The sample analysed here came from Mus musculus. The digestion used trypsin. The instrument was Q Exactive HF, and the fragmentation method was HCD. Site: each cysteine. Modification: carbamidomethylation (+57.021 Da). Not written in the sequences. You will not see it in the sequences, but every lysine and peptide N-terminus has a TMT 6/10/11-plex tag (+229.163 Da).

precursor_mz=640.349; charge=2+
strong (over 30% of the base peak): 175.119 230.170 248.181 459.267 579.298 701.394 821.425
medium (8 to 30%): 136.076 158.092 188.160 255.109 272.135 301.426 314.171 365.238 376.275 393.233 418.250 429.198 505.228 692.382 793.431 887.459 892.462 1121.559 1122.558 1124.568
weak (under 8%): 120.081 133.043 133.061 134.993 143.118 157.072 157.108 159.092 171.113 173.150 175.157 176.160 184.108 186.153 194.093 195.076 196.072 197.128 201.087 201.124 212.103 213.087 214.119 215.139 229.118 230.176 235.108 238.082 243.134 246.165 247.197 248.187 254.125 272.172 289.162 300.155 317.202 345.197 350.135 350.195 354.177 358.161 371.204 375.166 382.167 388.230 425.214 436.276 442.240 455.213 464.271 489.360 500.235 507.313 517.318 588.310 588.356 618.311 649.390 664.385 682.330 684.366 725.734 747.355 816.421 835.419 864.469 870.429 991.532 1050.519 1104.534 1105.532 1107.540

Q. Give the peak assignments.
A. y1 175.12, y2 289.16, y3 388.23, y4 459.27, y5 588.31, y6 701.39, y7 816.42, y8 887.46, b1 393.23, b2 464.27, b3 579.30, b4 692.38, b5 821.43, b6 892.46, b7 991.53, y1-H2O 157.11, y1-NH3 158.09, y2-NH3 272.14, y3-NH3 371.20, y4-NH3 442.24, y6-NH3 684.37, y8-NH3 870.43, a1 365.24, a2 436.28, a4 664.39, a5 793.43, a6 864.47, AV-CO internal 143.12, AV internal 171.11, EA internal 201.09, DL-CO internal 201.12, VN internal 214.12, LE-CO internal 215.14, DL internal 229.12, LE internal 243.13, ADL internal 300.16, LEA internal 314.17, DLE internal 358.16, ADLE internal 429.20, imm Y 136.08, tag ion 230.17

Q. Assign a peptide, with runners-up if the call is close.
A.
1) YADLEAVNR (very strong, 99%)

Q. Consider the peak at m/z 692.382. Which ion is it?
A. That peak, m/z 692.382, is b4: the first 4 residues (YADL), charge 1+.

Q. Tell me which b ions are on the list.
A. b1, b2, b3, b4, b5, b6 and b7.

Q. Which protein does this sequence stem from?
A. Rho-related BTB domain-containing protein 1 (Rhobtb1, Q9DAK3), residues 146 to 154; number of other genes with the same peptide: 1.

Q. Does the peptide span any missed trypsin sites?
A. None were missed.